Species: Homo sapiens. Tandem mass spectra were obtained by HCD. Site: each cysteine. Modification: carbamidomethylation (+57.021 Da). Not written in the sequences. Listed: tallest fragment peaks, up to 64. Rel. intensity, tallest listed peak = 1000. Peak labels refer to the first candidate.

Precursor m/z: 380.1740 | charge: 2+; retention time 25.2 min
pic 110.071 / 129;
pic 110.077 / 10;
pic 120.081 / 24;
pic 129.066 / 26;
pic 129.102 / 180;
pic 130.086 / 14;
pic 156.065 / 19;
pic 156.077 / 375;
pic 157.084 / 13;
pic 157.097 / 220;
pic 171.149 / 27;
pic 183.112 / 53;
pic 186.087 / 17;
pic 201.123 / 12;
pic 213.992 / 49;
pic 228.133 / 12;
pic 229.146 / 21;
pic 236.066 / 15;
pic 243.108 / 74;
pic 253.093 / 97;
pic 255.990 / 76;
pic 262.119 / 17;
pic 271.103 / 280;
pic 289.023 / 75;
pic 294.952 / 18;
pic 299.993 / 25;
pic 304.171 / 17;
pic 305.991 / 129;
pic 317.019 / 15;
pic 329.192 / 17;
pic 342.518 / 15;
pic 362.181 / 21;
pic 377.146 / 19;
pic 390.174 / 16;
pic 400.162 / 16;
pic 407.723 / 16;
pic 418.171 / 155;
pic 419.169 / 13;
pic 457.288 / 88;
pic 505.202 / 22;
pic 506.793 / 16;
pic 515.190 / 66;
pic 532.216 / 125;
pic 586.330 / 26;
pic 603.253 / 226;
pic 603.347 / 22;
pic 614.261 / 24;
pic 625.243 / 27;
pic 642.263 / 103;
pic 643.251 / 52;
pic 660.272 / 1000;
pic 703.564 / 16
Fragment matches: 660.272: y6; 156.077: y1; 271.103: y2; 603.253: y5; 157.097: b2; 129.102: a2; 418.171: y3; 110.071: immonium H; 532.216: y4; 642.263: y6-H2O; 253.093: y2-H2O; 243.108: int. GAN; 515.190: y4-NH3; 643.251: y6-NH3; 129.066: int. GA; 120.081: immonium F; 377.146: int. NFD; 186.087: int. AN; 262.119: int. NF; 400.162: y3-H2O; 390.174: int. GANF; 228.133: b3
Potential peptides:
1) VGANFDH, 0.99
Modifications: none
Monoisotopic mass: 758.3348 Da
Mass error: -1.7 ppm
Cleavages seen: 6 of 6
Protein's organism: Homo sapiens